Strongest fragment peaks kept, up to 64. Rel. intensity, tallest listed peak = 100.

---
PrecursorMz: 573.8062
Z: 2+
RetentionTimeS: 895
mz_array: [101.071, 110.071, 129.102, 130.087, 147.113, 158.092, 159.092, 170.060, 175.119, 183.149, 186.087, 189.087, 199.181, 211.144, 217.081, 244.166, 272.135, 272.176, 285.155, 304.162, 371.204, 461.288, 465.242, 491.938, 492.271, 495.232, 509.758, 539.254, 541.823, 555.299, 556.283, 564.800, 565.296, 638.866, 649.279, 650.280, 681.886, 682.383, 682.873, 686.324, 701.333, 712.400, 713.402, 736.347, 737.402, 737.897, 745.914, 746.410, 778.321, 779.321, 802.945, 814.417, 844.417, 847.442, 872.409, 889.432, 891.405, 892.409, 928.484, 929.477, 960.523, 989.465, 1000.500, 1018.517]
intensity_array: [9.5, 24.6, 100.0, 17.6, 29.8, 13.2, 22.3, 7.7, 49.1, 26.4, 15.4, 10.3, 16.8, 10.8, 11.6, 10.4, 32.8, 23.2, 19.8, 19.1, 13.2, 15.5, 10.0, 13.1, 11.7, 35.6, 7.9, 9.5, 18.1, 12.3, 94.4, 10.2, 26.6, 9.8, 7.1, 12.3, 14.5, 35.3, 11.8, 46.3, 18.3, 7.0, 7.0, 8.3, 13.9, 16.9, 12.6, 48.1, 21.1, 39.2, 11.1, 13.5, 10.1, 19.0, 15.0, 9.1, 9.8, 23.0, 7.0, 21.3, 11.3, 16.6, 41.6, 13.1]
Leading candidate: WIDRDWKK
ID confidence: high, 99%
PTMs: none
Monoisotopic mass: 1145.5982 Da
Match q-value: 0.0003
Protein's organism: Akkermansia muciniphila
Observed mass: 1145.598 Da
Peak assignments: {"129.10": "y1-H2O", "130.09": "y1-NH3", "147.11": "y1", "159.09": "Imm-W", "272.18": "a2", "461.29": "y3", "564.80": "prec-H2O²⁺", "565.30": "prec-NH3²⁺", "686.32": "b5", "847.44": "y6", "872.41": "b6", "960.52": "y7", "1000.50": "b7"}

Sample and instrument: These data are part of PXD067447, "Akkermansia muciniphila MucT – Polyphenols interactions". The sample was sourced from Akkermansia muciniphila ATCC BAA-835. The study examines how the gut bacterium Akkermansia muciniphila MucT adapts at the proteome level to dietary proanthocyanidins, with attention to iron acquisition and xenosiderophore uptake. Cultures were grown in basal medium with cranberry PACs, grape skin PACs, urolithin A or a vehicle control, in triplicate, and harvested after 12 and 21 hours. Conditions of this sample: strain: MucT (ATCC BAA-835); material: cells; medium: basal medium; treatment: vehicle control; time: 21 h. Digestion of the proteins employed trypsin. For these measurements the instrument was Orbitrap Exploris 480 and fragmentation was done by HCD.